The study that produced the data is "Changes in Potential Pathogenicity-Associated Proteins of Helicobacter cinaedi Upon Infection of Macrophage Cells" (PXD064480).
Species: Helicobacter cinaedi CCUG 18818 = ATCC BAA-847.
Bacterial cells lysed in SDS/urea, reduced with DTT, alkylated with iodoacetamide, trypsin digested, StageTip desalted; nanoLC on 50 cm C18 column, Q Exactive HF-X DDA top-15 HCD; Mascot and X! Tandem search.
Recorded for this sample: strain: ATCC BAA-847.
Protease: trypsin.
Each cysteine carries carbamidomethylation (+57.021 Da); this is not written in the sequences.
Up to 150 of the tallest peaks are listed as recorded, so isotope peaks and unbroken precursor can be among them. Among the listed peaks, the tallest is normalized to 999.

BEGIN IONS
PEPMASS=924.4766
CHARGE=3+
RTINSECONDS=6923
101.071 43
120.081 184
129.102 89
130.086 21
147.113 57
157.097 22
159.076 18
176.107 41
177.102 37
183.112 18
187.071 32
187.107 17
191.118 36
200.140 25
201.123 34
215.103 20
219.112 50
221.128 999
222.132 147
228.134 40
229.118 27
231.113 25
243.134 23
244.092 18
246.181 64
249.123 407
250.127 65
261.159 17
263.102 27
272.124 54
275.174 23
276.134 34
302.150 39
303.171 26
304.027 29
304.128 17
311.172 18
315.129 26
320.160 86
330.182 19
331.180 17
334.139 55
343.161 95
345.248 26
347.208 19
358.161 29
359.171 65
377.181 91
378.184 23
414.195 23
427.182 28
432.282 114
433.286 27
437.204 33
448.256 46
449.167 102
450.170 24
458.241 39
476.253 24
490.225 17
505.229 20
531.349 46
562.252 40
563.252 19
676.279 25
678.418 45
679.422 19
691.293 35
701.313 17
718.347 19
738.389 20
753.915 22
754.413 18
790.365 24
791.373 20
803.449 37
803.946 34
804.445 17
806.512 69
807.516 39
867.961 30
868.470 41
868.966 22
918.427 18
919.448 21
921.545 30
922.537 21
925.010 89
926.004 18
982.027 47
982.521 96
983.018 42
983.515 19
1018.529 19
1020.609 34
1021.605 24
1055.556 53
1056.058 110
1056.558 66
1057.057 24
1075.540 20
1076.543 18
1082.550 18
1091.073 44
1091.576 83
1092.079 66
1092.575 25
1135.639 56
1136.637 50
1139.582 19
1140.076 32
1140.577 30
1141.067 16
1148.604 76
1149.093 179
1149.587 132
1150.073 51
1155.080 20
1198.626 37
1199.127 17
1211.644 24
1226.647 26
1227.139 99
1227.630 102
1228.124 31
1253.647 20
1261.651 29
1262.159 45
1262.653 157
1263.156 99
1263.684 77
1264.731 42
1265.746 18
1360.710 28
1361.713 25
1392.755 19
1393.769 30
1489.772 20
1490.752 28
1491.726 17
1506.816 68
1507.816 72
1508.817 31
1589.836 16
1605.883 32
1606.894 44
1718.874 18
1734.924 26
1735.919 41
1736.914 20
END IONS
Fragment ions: 147.11 (y1 +K) | 246.18 (y2 +V) | 345.25 (y3 +V) | 432.28 (y4 +S) | 531.35 (y5 +V) | 678.42 (y6 +F) | 806.51 (y7 +K) | 921.55 (y8 +D) | 1020.61 (y9 +V) | 1135.64 (y10 +D) | 1506.82 (y13 +NEK) | 753.92 (y13^2) | 1605.88 (y14 +V) | 803.45 (y14^2) | 1734.92 (y15 +E) | 867.96 (y15^2) | 982.03 (y17^2 +DI) | 1055.56 (y18^2 +F) | 1091.07 (y19^2 +A) | 249.12 (b2 +TF) | 320.16 (b3 +A) | 377.18 (b4 +G) | 476.25 (b5 +V) | 129.10 (y1-18) | 130.09 (y1-17) | 1139.58 (y20-18^2) | 1140.08 (y20-17^2) | 1253.65 (y23-17^2) | 231.11 (b2-18) | 302.15 (b3-18) | 359.17 (b4-18) | 458.24 (b5-18) | 221.13 (a2) | 448.26 (a5) | 157.10 (internal GV) | 159.08 (internal DA-28) | 187.07 (internal DA) | 187.11 (internal VS) | 191.12 (internal FA-28) | 201.12 (internal DI-28) | 215.10 (internal VD) | 219.11 (internal FA) | 228.13 (internal AGV) | 229.12 (internal DI) | 243.13 (internal IE) | 244.09 (internal NE) | 263.10 (internal FD) | 272.12 (internal GVD) | 276.13 (internal FAG) | 334.14 (internal DAF) | 343.16 (internal EVN) | 358.16 (internal DIE) | 449.17 (internal DAFD) | 505.23 (internal FDIE) | 120.08 (immonium F) | 222.13 (a2 13C) | 250.13 (b2 13C) | 378.18 (b4 13C) | 433.29 (y4 13C) | 450.17 (internal DAFD 13C) | 679.42 (y6 13C) | 754.41 (y13^2 13C) | 803.95 (y14^2 13C) | 804.45 (y14^2 13C2) | 807.52 (y7 13C) | 868.47 (y15^2 13C) | 868.97 (y15^2 13C2) | 982.52 (y17^2 13C) | 983.02 (y17^2 13C2) | 983.52 (y17^2 13C3) | 1021.61 (y9 13C) | 1056.06 (y18^2 13C) | 1056.56 (y18^2 13C2) | 1057.06 (y18^2 13C3) | 1091.58 (y19^2 13C) | 1092.08 (y19^2 13C2) | 1092.58 (y19^2 13C3) | 1136.64 (y10 13C) | 1140.58 (y20-17^2 13C) | 1507.82 (y13 13C) | 1508.82 (y13 13C2) | 1606.89 (y14 13C) | 1735.92 (y15 13C) | 1736.91 (y15 13C2)
Hits:
#1 TFAGVDAFDIEVNEKDVDKFVSVVK: 99%
Mods: none
Chemical formula: C126H195N29O41
Theoretical neutral mass: 2770.4065 Da
Precursor error: +0.5 ppm
Matched intensity: 68%
Bonds covered: 20 of 24
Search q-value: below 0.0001
Order not shown by the fragments: T1-F2, D9-I10, N13-K15